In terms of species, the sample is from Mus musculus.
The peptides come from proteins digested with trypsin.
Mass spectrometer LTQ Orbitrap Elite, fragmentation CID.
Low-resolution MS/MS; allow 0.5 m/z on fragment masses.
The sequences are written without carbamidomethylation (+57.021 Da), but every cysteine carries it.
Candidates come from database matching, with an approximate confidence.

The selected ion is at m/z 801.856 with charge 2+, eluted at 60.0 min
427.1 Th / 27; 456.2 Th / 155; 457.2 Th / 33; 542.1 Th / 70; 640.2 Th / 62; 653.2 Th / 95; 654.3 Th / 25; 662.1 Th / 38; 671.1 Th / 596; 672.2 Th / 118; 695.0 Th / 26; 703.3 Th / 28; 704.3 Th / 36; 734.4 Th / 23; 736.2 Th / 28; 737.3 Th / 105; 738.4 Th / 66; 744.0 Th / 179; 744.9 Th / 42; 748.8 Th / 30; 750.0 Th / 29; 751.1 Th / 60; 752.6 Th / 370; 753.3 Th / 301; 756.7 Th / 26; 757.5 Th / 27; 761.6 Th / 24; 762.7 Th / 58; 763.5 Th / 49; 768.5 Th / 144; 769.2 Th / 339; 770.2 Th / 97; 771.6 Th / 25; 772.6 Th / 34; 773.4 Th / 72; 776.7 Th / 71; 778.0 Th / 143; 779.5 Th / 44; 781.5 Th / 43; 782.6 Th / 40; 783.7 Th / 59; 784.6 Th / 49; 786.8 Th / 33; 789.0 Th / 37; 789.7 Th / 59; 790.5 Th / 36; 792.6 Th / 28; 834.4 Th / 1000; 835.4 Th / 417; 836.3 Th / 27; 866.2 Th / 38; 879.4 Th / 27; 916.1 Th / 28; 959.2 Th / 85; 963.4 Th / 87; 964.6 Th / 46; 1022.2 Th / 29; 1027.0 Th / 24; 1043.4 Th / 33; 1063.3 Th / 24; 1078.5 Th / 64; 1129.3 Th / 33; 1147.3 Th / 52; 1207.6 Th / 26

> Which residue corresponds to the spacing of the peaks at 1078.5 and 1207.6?
Delta = 129.1; match: glutamate (E) (residue mass 129.0).

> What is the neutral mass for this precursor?
Result 1601.697 Da; calc: (m/z − 1.00728) × 2.

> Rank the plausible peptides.
S(+79.97)LDEDEPPPSPLAR
Est. probability: 0.99

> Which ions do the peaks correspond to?
456.2 (y4), 737.3 (y7), 834.4 (y8), 963.4 (y9), 1078.5 (y10), 1207.6 (y11), 769.2 (b6), 866.2 (b7), 1147.3 (b10), 427.1 (b4-H3PO4), 542.1 (b5-H3PO4), 671.1 (b6-H3PO4), 751.1 (b6-H2O), 1129.3 (b10-H2O), 653.2 (y12-H2O^2 or y12-NH3^2), 752.6 (p-H3PO4^2), 457.2 (y4 iso1), 672.2 (b6-H3PO4 iso1), 738.4 (y7 iso1), 770.2 (b6 iso1), 835.4 (y8 iso1), 964.6 (y9 iso1)

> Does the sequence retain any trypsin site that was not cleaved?
Missed cleavages: none.

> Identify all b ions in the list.
b6, b7 and b10.

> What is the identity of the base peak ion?
The identity of the m/z 834.4 peak is y8: the last 8 residues (PPPSPLAR), charge 1+.

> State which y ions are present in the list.
y4, y7, y8, y9, y10 and y11.